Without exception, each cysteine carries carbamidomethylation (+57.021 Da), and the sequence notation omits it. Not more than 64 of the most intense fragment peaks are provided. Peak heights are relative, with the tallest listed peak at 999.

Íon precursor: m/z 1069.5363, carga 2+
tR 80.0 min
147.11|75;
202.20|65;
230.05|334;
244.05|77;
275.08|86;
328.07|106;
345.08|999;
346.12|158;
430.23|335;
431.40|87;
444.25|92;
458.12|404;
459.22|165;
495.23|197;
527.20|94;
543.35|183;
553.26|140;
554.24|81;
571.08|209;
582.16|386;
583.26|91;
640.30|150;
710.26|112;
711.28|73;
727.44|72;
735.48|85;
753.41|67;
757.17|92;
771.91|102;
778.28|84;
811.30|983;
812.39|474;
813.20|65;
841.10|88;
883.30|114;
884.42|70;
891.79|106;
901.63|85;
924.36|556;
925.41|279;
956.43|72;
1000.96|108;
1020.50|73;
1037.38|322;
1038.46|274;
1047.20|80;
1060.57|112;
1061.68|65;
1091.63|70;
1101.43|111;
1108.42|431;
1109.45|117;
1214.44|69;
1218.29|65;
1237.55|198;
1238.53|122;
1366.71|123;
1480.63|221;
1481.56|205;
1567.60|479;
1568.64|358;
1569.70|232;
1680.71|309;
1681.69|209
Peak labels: 147.11 is y1 +K, 275.08 is y2 +Q, 495.23 is y4 +GY, 582.16 is y5 +S, 710.26 is y6 +Q, 811.30 is y7 +T, 924.36 is y8 +I, 1037.38 is y9 +L, 1108.42 is y10 +A, 1237.55 is y11 +E, 1366.71 is y12 +E, 1480.63 is y13 +N, 1567.60 is y14 +S, 1680.71 is y15 +L, 841.10 is y15++, 230.05 is b2 +TQ, 345.08 is b3 +D, 458.12 is b4 +I, 571.08 is b5 +L, 1101.43 is b10, 1214.44 is b11 +L, 1020.50 is y9-NH3, 328.07 is b3-NH3, 553.26 is b5-H2O, 640.30 is b6-H2O, 883.30 is b8-H2O, 202.20 is a2, 1060.57 is parent-H2O++, 459.22 is b4 13C, 583.26 is y5 13C, 812.39 is y7 13C, 925.41 is y8 13C, 1109.45 is y10 13C, 1238.53 is y11 13C, 1481.56 is y13 13C, 1568.64 is y14 13C, 1681.69 is y15 13C
Rank 1: TQDILSNEEALITQSGYQK - secure
Elemental formula: C91H148N24O35 | Calculated mass: 2137.0539 Da | Error: +1.9 ppm | Intensity explained: 76% | Bonds covered: 16 of 18 | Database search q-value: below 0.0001 | Protein match: Transcription elongation factor GreA (greA, D6GRE1) | Location: 2-20 | Species: Filifactor alocis | Observed mass: 2137.058 Da | Stretches of unproven order: T1-Q2, G16-Y17

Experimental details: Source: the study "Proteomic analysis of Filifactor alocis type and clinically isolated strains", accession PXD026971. The sample was sourced from Filifactor alocis. The sample was digested using trypsin. These are HCD spectra acquired on Orbitrap Fusion. Fragments were measured at unit resolution, so match them within 0.5 m/z.